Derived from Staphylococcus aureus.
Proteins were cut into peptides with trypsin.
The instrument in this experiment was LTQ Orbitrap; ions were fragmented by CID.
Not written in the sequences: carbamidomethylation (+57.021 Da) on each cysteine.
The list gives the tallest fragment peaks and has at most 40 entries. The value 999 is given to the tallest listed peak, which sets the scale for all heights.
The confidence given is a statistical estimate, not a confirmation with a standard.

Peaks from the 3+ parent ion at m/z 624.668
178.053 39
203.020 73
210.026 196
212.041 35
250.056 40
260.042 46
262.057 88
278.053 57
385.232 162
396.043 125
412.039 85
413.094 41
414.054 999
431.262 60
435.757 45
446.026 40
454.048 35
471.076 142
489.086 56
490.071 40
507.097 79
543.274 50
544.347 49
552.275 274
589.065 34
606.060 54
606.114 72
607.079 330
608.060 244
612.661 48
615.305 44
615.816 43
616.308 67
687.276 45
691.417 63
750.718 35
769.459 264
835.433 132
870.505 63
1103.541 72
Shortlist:
1. ALGSDVMQSLTPGQQVIK, probability 60%
Neutral mass: 1870.982 Da
Peak assignments:
- y7, 769.46
- y7 2+, 385.23
- y16-H2O 2+, 835.43
- b11, 1103.54
- y8, 870.51
- b6, 543.27
- y8 2+, 435.76